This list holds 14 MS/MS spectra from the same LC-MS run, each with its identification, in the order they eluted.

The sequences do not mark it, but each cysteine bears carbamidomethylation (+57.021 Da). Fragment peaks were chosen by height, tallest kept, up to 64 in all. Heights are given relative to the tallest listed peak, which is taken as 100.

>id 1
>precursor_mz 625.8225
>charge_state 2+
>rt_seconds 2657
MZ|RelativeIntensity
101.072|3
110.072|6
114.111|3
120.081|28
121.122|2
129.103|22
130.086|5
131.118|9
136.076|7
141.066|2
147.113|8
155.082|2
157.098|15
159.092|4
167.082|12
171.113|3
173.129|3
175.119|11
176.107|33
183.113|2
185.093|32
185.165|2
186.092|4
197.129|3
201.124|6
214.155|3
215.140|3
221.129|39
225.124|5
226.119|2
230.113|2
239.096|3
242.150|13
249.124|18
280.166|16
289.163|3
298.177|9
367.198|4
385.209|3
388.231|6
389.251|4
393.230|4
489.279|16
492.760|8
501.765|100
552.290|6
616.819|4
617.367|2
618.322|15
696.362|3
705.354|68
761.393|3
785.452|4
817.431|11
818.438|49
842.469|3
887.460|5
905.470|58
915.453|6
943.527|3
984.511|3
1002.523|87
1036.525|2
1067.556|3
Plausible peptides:
* FTPSLSETVNR [0.99]
Elemental formula: C54H87N15O19; Source protein: Nuclear pore complex protein Nup205 (NUP205, Q92621); Residues: 1782-1792; Observed mass: 1249.630 Da
Fragment assignments: 120.081 F immonium | 157.098 internal-PS-CO | 167.082 internal-PS-H2O | 173.129 internal-SL-CO | 175.119 y1 | 183.113 internal-SL-H2O | 185.093 internal-PS | 201.124 internal-SL | 221.129 a2 | 249.124 b2 | 280.166 internal-PSL-H2O | 289.163 y2 | 298.177 internal-PSL | 385.209 internal-PSLS | 388.231 y3 | 489.279 y4 | 492.760 y9-H2O++ | 501.765 y9++ | 552.290 y10++ | 616.819 precursor-H2O++ | 618.322 y5 | 705.354 y6 | 818.438 y7 | 887.460 y8-H2O | 905.470 y8 | 984.511 y9-H2O | 1002.523 y9

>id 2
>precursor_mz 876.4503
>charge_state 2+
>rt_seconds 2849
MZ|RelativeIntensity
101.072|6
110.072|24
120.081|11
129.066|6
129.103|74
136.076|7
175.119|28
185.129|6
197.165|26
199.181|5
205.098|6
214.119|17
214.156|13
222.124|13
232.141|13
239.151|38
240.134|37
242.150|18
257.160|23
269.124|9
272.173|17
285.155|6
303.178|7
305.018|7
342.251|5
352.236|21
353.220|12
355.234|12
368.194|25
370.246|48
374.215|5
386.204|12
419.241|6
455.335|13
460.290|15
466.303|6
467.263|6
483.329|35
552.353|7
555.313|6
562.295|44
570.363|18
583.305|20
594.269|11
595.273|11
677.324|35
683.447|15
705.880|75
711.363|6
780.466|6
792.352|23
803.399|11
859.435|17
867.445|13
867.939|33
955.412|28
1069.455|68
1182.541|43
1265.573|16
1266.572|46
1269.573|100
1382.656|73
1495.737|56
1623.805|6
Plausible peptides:
* KQILSLNYDDSTAAGR [0.99]
Elemental formula: C74H122N22O27; Source protein: WASH complex subunit 5 (WASHC5, Q12768); Residues: 481-496; Observed mass: 1750.886 Da
Fragment assignments: 101.072 Q immonium | 129.066 internal-AG | 136.076 Y immonium | 175.119 y1 | 214.156 internal-QI-CO | 232.141 y2 | 239.151 b2-H2O | 240.134 b2-NH3 | 242.150 internal-QI | 257.160 b2 | 303.178 y3 | 342.251 a3 | 352.236 b3-H2O | 353.220 b3-NH3 | 355.234 internal-QIL | 370.246 b3 | 374.215 y4 | 455.335 a4 | 466.303 b4-NH3 | 483.329 b4 | 552.353 b5-H2O | 562.295 y6 | 570.363 b5 | 677.324 y7 | 683.447 b6 | 780.466 b7-NH3 | 792.352 y8 | 803.399 y15-H2O++ | 867.445 precursor-H2O++ | 867.939 precursor-NH3++ | 955.412 y9 | 1069.455 y10 | 1182.541 y11 | 1269.573 y12 | 1382.656 y13 | 1495.737 y14 | 1623.805 y15

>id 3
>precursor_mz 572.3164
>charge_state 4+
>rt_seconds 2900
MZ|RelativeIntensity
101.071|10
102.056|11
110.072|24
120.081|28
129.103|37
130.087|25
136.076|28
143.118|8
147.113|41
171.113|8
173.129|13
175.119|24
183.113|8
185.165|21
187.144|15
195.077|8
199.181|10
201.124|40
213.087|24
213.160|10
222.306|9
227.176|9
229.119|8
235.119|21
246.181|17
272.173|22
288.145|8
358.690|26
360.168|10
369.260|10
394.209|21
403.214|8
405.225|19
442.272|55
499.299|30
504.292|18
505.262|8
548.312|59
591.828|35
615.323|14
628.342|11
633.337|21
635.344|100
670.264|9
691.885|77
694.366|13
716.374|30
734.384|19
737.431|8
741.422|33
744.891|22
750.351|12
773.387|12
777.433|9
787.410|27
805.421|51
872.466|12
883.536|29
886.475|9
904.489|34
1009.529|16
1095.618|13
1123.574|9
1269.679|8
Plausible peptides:
* HPAVVETAVISSPDPVRGEVVK [0.99]
Elemental formula: C101H168N28O32; Observed mass: 2285.236 Da
Fragment assignments: 102.056 E immonium | 110.072 H immonium | 129.103 y1-H2O | 130.087 y1-NH3 | 143.118 internal-AV-CO | 147.113 y1 | 171.113 internal-AV | 173.129 y3++ | 183.113 internal-IS-H2O | 185.165 internal-VI-CO | 201.124 internal-IS | 213.087 internal-PD | 213.160 internal-VI | 229.119 internal-VE | 235.119 b2 | 246.181 y2 | 288.145 b3-H2O | 358.690 b7-H2O++ | 394.209 b8-H2O++ | 403.214 b8++ | 405.225 b4 | 442.272 y8++ | 504.292 b5 | 548.312 y10++ | 591.828 y11++ | 615.323 b6-H2O | 633.337 b6 | 635.344 y12++ | 691.885 y13++ | 716.374 b7-H2O | 734.384 b7 | 741.422 y14++ | 787.410 b8-H2O | 805.421 b8 | 883.536 y8 | 886.475 b9-H2O | 904.489 b9 | 1095.618 y10 | 1269.679 y12

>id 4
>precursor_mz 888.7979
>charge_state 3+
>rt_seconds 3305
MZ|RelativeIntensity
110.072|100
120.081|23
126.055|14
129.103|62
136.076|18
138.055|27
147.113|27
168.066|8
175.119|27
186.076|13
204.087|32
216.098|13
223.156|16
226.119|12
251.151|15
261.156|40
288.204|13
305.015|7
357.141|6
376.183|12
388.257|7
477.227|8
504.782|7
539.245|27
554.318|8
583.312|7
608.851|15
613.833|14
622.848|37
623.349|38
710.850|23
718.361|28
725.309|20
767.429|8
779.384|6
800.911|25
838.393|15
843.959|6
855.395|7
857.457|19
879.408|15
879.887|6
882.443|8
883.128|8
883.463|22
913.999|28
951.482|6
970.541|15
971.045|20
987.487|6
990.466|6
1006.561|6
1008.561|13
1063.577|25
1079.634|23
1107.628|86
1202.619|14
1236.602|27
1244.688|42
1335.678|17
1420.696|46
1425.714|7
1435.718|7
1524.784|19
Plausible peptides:
* GQLQRPTGVAVHPSGDIIIADYDNK [0.99]
Elemental formula: C116H186N34O38; Source protein: Tripartite motif-containing protein 2 (TRIM2, Q9C040); Residues: 531-555; Observed mass: 2663.372 Da
Fragment assignments: 110.072 H immonium | 129.103 y1-H2O | 136.076 Y immonium | 147.113 y1 | 261.156 y2 | 357.141 internal-PSGD | 376.183 y3 | 504.782 b10++ | 539.245 y4 | 554.318 b11++ | 583.312 internal-PSGDII | 622.848 b12++ | 623.349 b12++ iso1 | 710.850 y13++ | 725.309 y6 | 779.384 y14++ | 800.911 b16++ | 838.393 y7 | 857.457 b17++ | 883.128 precursor-NH3+++ | 883.463 precursor-NH3+++ iso1 | 913.999 b18++ | 951.482 y8 | 970.541 b19++ | 971.045 b19++ iso1 | 1008.561 b10 | 1063.577 b21++ | 1079.634 a11 | 1107.628 b11 | 1202.619 b23++ | 1236.602 y11 | 1244.688 b12 | 1420.696 y13

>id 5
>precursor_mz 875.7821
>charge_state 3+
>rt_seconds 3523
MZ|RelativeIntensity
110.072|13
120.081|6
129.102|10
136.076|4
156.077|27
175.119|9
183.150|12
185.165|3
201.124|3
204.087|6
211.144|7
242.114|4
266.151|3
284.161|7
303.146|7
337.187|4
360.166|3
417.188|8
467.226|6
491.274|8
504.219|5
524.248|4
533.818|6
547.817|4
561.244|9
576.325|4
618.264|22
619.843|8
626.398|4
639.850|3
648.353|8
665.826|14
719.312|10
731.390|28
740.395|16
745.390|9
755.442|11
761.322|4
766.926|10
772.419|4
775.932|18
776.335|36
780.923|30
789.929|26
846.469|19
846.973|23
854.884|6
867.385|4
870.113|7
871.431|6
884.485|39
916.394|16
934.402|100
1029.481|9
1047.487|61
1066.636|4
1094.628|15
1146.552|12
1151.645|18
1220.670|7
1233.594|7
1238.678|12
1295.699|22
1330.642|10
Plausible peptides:
* KRLEVEEPLGSGPSVLGTGTGGSGGFH [0.99]
Elemental formula: C113H181N33O39; Source protein: Lamin-B2 (LMNB2, Q03252); Residues: 437-463; Observed mass: 2624.324 Da
Fragment assignments: 110.072 H immonium | 120.081 F immonium | 156.077 y1 | 183.150 internal-PL-CO | 211.144 internal-PL | 242.114 internal-SGP | 266.151 internal-PSV-H2O | 284.161 internal-PSV | 303.146 y2 | 360.166 y3 | 417.188 y4 | 491.274 b8++ | 504.219 y5 | 524.248 y12++ | 547.817 b9++ | 561.244 y6 | 576.325 b10++ | 618.264 y7 | 619.843 b11++ | 626.398 b5 | 648.353 b12++ | 665.826 y15++ | 719.312 y8 | 731.390 b14-H2O++ | 740.395 b14++ | 755.442 b6 | 776.335 y9 | 780.923 b15-H2O++ | 789.929 b15++ | 846.469 b16++ | 846.973 b16++ iso1 | 870.113 precursor-NH3+++ | 871.431 y20++ | 884.485 b7 | 916.394 y11-H2O | 934.402 y11 | 1029.481 y12-H2O | 1047.487 y12 | 1094.628 b9 | 1146.552 y13 | 1151.645 b10 | 1220.670 b11-H2O | 1233.594 y14 | 1238.678 b11 | 1295.699 b12 | 1330.642 y15

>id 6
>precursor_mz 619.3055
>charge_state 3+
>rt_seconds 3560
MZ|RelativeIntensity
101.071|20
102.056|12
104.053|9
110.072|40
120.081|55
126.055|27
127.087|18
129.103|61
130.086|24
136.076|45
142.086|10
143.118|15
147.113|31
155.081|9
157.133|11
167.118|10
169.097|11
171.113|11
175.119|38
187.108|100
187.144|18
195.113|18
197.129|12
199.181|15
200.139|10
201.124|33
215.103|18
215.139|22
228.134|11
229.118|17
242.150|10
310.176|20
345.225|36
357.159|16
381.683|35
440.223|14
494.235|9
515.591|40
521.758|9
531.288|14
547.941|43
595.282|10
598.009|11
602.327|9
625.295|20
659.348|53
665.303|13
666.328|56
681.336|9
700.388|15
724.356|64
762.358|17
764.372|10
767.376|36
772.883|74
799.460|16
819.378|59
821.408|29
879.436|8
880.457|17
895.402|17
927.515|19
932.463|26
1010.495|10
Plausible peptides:
* DVPPPGFEHITPMQYK [0.99]
Elemental formula: C86H126N20O24S; Source protein: Splicing factor U2AF 65 kDa subunit (U2AF2, P26368); Residues: 93-108; Observed mass: 1854.895 Da
Fragment assignments: 101.071 Q immonium | 102.056 E immonium | 104.053 M immonium | 110.072 H immonium | 120.081 F immonium | 129.103 y1-H2O | 130.086 y1-NH3 | 136.076 Y immonium | 147.113 y1 | 187.108 a2 | 215.103 b2 | 310.176 y2 | 357.159 internal-PMQ | 515.591 y13+++ | 547.941 y14+++ | 625.295 internal-PPPGFE | 665.303 internal-PPGFEH | 666.328 y5 | 681.336 internal-PGFEHI | 724.356 y12++ | 764.372 y13-NH3++ | 767.376 y6 | 772.883 y13++ | 821.408 y14++ | 880.457 y7

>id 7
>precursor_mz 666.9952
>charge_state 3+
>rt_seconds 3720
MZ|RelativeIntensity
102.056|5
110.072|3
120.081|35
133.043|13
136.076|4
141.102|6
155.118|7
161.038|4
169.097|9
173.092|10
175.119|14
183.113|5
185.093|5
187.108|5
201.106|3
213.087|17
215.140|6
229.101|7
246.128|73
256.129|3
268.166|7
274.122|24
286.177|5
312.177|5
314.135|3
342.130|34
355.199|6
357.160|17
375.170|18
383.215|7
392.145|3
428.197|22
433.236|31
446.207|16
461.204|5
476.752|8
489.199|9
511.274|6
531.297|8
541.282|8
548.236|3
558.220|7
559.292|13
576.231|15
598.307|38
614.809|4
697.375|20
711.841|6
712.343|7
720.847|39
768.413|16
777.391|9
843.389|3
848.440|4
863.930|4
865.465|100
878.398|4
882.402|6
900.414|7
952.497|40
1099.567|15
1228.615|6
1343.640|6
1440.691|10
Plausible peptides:
* CLTALPDEFSPAVSQAHR [0.99]
Elemental formula: C86H135N25O28S; Source protein: E3 ubiquitin-protein ligase RNF213 (RNF213, Q63HN8); Residues: 4035-4052; Observed mass: 1997.964 Da
Fragment assignments: 102.056 E immonium | 110.072 H immonium | 120.081 F immonium | 133.043 a1 | 141.102 internal-PA-CO | 169.097 internal-PA | 173.092 internal-TA | 175.119 y1 | 185.093 internal-SP | 187.108 internal-VS | 213.087 internal-PD | 215.140 internal-LT | 246.128 a2 | 256.129 internal-SPA | 268.166 internal-PAV | 274.122 b2 | 286.177 internal-LTA | 312.177 y2 | 342.130 internal-PDE | 355.199 internal-SPAV | 357.160 b3-H2O | 375.170 b3 | 383.215 y3 | 392.145 internal-DEF | 428.197 b4-H2O | 433.236 y8++ | 446.207 b4 | 461.204 internal-EFSP | 476.752 y9++ | 489.199 internal-PDEF | 511.274 y4 | 531.297 a5 | 541.282 b5-H2O | 559.292 b5 | 576.231 internal-PDEFS | 598.307 y5 | 614.809 y11++ | 697.375 y6 | 711.841 y13-H2O++ | 712.343 y13-H2O++ iso1 | 720.847 y13++ | 768.413 y7 | 777.391 y14++ | 848.440 y8-NH3 | 865.465 y8 | 882.402 b8-H2O | 900.414 b8 | 952.497 y9 | 1099.567 y10 | 1228.615 y11 | 1343.640 y12 | 1440.691 y13

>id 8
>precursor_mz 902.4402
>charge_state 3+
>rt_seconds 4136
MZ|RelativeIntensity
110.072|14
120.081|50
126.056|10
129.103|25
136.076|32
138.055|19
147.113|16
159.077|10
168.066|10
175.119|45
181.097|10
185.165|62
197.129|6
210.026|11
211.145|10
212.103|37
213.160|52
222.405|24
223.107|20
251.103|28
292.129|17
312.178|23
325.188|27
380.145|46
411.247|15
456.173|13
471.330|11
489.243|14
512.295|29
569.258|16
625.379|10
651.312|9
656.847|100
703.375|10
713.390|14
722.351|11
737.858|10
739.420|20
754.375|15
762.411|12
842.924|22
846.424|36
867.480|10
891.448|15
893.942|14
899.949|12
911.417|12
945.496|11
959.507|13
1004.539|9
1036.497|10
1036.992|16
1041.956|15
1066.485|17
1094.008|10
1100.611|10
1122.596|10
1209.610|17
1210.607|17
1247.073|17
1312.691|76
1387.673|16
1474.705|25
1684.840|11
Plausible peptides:
* VLFGTDGTDNPLSGGDQYQNITVHR picked at isotope +1 [0.90]
Elemental formula: C116H178N34O41; Source protein: X-ray repair cross-complementing protein 5 (XRCC5, P13010); Residues: 57-81; Observed mass: 2704.299 Da (M+1 peak)
Fragment assignments: 110.072 H immonium | 120.081 F immonium | 136.076 Y immonium | 175.119 y1 | 185.165 a2 | 213.160 b2 | 312.178 y2 | 325.188 internal-NPL | 411.247 y3 | 512.295 y4 | 625.379 y5 | 737.858 y13++ | 739.420 y6 | 842.924 y15++ | 867.480 y7 | 899.949 y16++ | 1036.497 y19++ | 1036.992 y19++ iso1 | 1094.008 y20++ | 1387.673 y12 | 1474.705 y13 | 1684.840 y15

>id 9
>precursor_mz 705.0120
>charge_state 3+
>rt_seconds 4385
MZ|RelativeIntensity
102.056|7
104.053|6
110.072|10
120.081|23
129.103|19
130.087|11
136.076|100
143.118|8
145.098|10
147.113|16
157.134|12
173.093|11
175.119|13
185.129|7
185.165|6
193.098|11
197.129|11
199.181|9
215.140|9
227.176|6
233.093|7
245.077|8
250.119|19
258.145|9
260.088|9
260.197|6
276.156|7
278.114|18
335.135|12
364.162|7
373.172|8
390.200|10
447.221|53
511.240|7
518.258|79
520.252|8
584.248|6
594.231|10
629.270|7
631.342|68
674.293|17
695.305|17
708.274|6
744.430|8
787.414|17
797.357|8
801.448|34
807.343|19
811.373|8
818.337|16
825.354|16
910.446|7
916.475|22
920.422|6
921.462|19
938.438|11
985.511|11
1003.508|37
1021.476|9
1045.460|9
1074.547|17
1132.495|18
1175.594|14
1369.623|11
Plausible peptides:
* (carb)-AYGGGYGGVLTASDGLLAGNEK [0.99]
Elemental formula: C91H141N25O33; Source protein: Keratin, type I cytoskeletal 19 (KRT19, P08727); Residues: 60-81; Observed mass: 2112.014 Da
Fragment assignments: 102.056 E immonium | 129.103 y1-H2O | 130.087 y1-NH3 | 136.076 Y immonium | 145.098 internal-TA-CO | 147.113 y1 | 157.134 internal-LA-CO | 173.093 internal-TA | 185.129 internal-LA | 197.129 internal-LT-H2O | 199.181 internal-LL-CO | 215.140 internal-LT | 227.176 internal-LL | 250.119 a2 | 258.145 y2-H2O | 260.088 internal-SDG | 276.156 y2 | 278.114 b2 | 335.135 b3 | 373.172 y3-NH3 | 390.200 y3 | 447.221 y4 | 518.258 y5 | 594.231 b6-H2O | 631.342 y6 | 708.274 b8-H2O | 744.430 y7 | 797.357 a9 | 801.448 y8 | 807.343 b9-H2O | 825.354 b9 | 910.446 a10 | 916.475 y9 | 920.422 b10-H2O | 938.438 b10 | 1003.508 y10 | 1021.476 b11-H2O | 1074.547 y11 | 1175.594 y12

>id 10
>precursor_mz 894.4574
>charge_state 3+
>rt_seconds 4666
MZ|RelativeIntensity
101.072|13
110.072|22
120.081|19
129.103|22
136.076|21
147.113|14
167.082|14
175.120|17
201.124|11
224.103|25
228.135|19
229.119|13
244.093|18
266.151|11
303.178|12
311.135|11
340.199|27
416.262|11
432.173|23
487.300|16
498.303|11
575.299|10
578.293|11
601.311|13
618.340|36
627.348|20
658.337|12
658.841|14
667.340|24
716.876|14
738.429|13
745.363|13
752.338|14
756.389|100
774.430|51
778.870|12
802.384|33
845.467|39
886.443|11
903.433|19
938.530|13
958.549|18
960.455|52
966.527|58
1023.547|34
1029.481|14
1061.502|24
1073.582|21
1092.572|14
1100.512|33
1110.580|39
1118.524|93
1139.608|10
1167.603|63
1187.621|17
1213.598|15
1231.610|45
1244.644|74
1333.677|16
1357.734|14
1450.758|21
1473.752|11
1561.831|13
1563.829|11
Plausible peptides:
* RLEVEEPLGSGPSVLGTGTGGSGGFHLA [0.99]
Elemental formula: C116H185N33O40; Source protein: Lamin-B2 (LMNB2, Q03252); Residues: 438-465; Observed mass: 2680.350 Da
Fragment assignments: 110.072 H immonium | 120.081 F immonium | 201.124 internal-EV-CO | 229.119 internal-EV | 340.199 y3 | 498.303 b4 | 575.299 b11-H2O++ | 601.311 y6 | 627.348 b5 | 667.340 b13-H2O++ | 716.876 b14-H2O++ | 745.363 y8 | 756.389 b6 | 802.384 y9 | 903.433 y10 | 938.530 a8 | 960.455 y11 | 966.527 b8 | 1023.547 b9 | 1061.502 y12 | 1092.572 b10-H2O | 1100.512 y13-H2O | 1110.580 b10 | 1118.524 y13 | 1139.608 a11 | 1167.603 b11 | 1213.598 y14-H2O | 1231.610 y14 | 1333.677 b13-H2O | 1450.758 b14 | 1563.829 b15
Likely co-fragmented peptide: STQDLGNDLAGVMALQR (2+), giving 175.120 y1 | 303.178 y2 | 416.262 y3 | 432.173 b4 | 487.300 y4 | 618.340 y5 | 774.430 y7 | 845.467 y8 | 958.549 y9 | 1073.582 y10 | 1187.621 y11 | 1244.644 y12 | 1357.734 y13

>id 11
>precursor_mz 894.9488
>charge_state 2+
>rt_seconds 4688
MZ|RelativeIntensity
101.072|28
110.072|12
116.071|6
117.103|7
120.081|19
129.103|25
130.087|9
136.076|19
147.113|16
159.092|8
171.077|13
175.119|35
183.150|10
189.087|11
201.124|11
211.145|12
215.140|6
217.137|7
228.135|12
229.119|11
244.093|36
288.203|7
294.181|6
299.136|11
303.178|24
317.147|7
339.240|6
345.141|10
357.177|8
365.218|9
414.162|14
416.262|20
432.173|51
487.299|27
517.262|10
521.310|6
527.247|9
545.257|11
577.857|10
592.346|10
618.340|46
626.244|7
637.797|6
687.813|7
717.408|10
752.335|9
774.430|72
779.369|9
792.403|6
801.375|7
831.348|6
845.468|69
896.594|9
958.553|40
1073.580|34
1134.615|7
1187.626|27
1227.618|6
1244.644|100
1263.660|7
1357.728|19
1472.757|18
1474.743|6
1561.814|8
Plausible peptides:
* STQDLGNDLAGVMALQR [0.99]
Elemental formula: C73H125N23O27S; Source protein: Spectrin beta chain, non-erythrocytic 1 (SPTBN1, Q01082); Residues: 980-996; Observed mass: 1787.883 Da
Fragment assignments: 101.072 Q immonium | 171.077 b2-H2O | 175.119 y1 | 189.087 b2 | 201.124 internal-DL-CO | 228.135 internal-AGV | 229.119 internal-DL | 244.093 internal-QD | 299.136 b3-H2O | 303.178 y2 | 317.147 b3 | 345.141 internal-TQD | 357.177 internal-QDL | 414.162 b4-H2O | 416.262 y3 | 432.173 b4 | 487.299 y4 | 517.262 a5 | 527.247 b5-H2O | 545.257 b5 | 618.340 y5 | 717.408 y6 | 774.430 y7 | 792.403 y15-NH3++ | 831.348 b8 | 845.468 y8 | 958.553 y9 | 1073.580 y10 | 1187.626 y11 | 1227.618 y12-NH3 | 1244.644 y12 | 1357.728 y13 | 1472.757 y14

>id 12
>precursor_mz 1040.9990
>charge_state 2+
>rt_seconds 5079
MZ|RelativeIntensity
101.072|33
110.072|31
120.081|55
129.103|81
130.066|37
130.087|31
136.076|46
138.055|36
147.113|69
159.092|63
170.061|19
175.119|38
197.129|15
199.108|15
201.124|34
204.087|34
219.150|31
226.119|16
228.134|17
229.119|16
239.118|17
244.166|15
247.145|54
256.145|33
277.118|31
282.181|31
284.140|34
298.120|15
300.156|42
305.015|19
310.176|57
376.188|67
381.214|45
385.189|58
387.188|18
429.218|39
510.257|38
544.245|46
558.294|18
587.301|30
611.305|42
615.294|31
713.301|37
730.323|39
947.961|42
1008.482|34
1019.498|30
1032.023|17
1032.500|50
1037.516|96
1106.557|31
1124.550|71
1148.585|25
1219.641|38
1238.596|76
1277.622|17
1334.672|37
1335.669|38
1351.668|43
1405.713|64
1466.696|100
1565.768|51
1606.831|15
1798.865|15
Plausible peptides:
* WPTMVDINSPESLTEAYK [0.99]
Elemental formula: C93H141N21O31S; Source protein: Peroxisomal acyl-coenzyme A oxidase 1 (ACOX1, Q15067); Residues: 471-488; Observed mass: 2079.983 Da
Fragment assignments: 129.103 y1-H2O | 130.087 y1-NH3 | 136.076 Y immonium | 147.113 y1 | 159.092 W immonium | 199.108 internal-PT | 201.124 internal-SL | 228.134 internal-IN | 229.119 internal-DI | 256.145 a2 | 284.140 b2 | 310.176 y2 | 381.214 y3 | 385.189 b3 | 429.218 internal-PTMV | 510.257 y4 | 544.245 internal-PTMVD | 587.301 a5 | 611.305 y5 | 615.294 b5 | 730.323 b6 | 947.961 y17++ | 1019.498 y9-H2O | 1037.516 y9 | 1124.550 y10 | 1238.596 y11 | 1351.668 y12 | 1466.696 y13 | 1565.768 y14

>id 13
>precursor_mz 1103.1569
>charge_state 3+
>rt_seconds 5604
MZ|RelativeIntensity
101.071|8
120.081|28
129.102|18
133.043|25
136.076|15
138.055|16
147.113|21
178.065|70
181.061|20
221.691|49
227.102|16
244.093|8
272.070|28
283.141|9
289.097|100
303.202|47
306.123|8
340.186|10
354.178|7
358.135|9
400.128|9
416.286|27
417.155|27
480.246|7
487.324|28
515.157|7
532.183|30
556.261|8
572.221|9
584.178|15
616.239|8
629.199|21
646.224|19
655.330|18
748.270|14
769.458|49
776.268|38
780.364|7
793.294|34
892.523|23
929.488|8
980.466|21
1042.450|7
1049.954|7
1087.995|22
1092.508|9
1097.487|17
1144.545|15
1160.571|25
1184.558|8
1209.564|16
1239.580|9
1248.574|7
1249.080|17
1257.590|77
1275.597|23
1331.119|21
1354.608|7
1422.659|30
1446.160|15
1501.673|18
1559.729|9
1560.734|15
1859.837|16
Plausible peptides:
* CQQDNFPELSEVWNHFDSGSCPGQAIGVK picked at isotope +1 [0.90]
Elemental formula: C142H208N40O48S2; Source protein: Transcription elongation factor SPT6 (SUPT6H, Q7KZ85); Residues: 1201-1229; Observed mass: 3306.449 Da (M+1 peak)
Fragment assignments: 101.071 Q immonium | 120.081 F immonium | 129.102 y1-H2O | 133.043 a1 | 147.113 y1 | 227.102 internal-PE | 244.093 internal-QD | 272.070 b2-NH3 | 283.141 internal-PGQ | 289.097 b2 | 303.202 y3 | 340.186 internal-PEL | 354.178 internal-PGQA | 358.135 internal-QDN | 400.128 b3-NH3 | 416.286 y4 | 417.155 b3 | 487.324 y5 | 515.157 b4-NH3 | 532.183 b4 | 556.261 internal-PELSE | 629.199 b5-NH3 | 646.224 b5 | 655.330 internal-PELSEV | 769.458 y8 | 776.268 b6-NH3 | 780.364 y15++ | 793.294 b6 | 929.488 y9 | 1087.995 y20++ | 1144.545 y21++ | 1160.571 y12 | 1248.574 y23-H2O++ | 1249.080 y23-NH3++ | 1257.590 y23++ | 1275.597 y13 | 1331.119 y24++ | 1422.659 y14 | 1559.729 y15 | 1560.734 y15 iso1 | 1859.837 y17

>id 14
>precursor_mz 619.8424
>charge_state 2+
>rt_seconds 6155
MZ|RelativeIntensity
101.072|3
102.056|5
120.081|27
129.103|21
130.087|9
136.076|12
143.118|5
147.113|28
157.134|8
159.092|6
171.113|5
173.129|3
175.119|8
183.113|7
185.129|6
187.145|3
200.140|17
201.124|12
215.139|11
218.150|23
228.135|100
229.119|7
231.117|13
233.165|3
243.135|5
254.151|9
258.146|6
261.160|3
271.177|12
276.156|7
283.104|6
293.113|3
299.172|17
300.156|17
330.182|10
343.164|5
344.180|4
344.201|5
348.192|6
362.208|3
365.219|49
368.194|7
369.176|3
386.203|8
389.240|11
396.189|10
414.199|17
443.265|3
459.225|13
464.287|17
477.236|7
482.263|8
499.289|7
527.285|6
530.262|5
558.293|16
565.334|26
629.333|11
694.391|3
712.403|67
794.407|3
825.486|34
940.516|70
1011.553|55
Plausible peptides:
* GGLAN(deam)IFTVFAK [0.99]
Elemental formula: C59H91N13O16; Source protein: Complex I assembly factor ACAD9, mitochondrial (ACAD9, Q9H845); Residues: 217-228; Observed mass: 1237.670 Da
Fragment assignments: 120.081 F immonium | 129.103 y1-H2O | 130.087 y1-NH3 | 143.118 internal-GL-CO | 147.113 y1 | 157.134 internal-LA-CO | 171.113 internal-GL | 185.129 internal-LA | 200.140 a3 | 201.124 y2-NH3 | 218.150 y2 | 228.135 b3 | 229.119 internal-N(deam)I | 233.165 internal-IF-CO | 261.160 internal-IF | 271.177 a4 | 299.172 b4 | 300.156 internal-LAN(deam) | 348.192 y3-NH3 | 362.208 internal-IFT | 365.219 y3 | 386.203 a5 | 396.189 b5-H2O | 414.199 b5 | 464.287 y4 | 477.236 internal-N(deam)IFT | 499.289 a6 | 527.285 b6 | 565.334 y5 | 694.391 y6-H2O | 712.403 y6 | 825.486 y7 | 940.516 y8 | 1011.553 y9

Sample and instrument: Source organism: Homo sapiens. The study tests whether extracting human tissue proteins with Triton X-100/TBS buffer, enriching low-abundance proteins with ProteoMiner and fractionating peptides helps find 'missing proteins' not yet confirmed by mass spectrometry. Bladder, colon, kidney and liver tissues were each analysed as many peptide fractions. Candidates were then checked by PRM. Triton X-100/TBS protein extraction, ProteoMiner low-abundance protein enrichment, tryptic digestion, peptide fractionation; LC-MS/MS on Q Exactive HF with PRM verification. Conditions of this sample: material: kidney tissue; method: LC-MS/MS, Q Exactive HF. Peptides were fragmented with HCD.